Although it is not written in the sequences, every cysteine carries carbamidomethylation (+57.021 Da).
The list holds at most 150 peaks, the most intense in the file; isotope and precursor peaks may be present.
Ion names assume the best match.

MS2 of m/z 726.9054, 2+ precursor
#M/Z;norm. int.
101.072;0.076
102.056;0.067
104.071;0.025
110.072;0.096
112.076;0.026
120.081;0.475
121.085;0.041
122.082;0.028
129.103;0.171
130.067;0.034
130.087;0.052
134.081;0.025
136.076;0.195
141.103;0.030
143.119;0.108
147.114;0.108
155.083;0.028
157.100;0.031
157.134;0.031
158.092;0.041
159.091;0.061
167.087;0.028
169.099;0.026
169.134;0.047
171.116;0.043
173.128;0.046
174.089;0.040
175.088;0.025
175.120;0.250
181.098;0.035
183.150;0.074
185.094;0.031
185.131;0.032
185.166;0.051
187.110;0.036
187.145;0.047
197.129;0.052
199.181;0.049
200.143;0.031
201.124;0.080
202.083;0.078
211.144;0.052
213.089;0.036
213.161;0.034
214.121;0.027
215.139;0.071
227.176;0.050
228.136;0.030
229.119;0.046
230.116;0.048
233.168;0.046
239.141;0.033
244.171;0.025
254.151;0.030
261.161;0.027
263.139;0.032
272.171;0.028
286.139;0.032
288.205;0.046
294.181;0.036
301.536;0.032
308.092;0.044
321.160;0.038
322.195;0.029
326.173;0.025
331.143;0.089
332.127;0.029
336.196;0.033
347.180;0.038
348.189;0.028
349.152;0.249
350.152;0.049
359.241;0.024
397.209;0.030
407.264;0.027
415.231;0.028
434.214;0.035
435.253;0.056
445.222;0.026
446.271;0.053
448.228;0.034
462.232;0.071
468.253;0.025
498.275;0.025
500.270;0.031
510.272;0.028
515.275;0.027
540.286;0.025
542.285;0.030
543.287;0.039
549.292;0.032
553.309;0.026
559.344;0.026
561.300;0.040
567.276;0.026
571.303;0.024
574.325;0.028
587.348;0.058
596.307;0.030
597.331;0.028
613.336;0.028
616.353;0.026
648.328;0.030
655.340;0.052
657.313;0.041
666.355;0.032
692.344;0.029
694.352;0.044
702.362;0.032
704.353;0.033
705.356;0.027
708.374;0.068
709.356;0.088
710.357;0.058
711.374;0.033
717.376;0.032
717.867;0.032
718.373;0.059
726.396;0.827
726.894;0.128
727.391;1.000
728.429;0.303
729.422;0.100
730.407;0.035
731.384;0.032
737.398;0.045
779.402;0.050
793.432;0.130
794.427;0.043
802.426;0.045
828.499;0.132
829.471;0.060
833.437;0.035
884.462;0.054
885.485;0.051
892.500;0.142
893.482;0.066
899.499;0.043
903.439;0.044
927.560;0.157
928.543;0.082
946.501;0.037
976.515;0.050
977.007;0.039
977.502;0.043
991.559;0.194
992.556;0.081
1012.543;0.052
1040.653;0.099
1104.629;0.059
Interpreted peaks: 175.120 y1 +R, 288.205 y2 +I, 359.241 y3 +A, 446.271 y4 +S, 793.432 y7 +SM(+15.99)L, 397.209 y7^2, 892.500 y8 +V, 991.559 y9 +V, 1104.629 y10 +I, 202.083 b2 +NS, 349.152 b3 +F, 462.232 b4 +I, 561.300 b5 +V, 158.092 y1-17, 729.422 y7-64, 828.499 y8-64, 927.560 y9-64, 1040.653 y10-64, 331.143 b3-18, 332.127 b3-17, 543.287 b5-18, 174.089 a2, 321.160 a3, 718.373 precursor-17^2, 726.894 precursor^2, 348.189 int(SFI), 120.081 F immonium, 121.085 F immonium isotope, 350.152 b3 isotope, 992.556 y9 isotope
Proposed peptide: NSFIVVSM(+15.99)LSAIR 99%
Mods: oxidation on M8 | Precursor mass error: +10.7 ppm | Intensity explained: 29% | Source protein: Low-density lipoprotein receptor-related protein 2 (LRP2, P98164) | Measured neutral mass: 1451.796 Da | Peptide ends: one end was not made by the enzyme | Order not fixed by the main ion series: N1-S2, S7-L9

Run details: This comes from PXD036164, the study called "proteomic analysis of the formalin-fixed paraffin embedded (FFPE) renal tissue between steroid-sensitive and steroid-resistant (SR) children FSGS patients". The sample originates from Homo sapiens. Conditions of this sample: material: kidney biopsy, formalin-fixed paraffin-embedded; clinical group: focal segmental glomerulosclerosis (children). For digestion, trypsin was used. MS/MS on Q Exactive HF, fragmentation by HCD.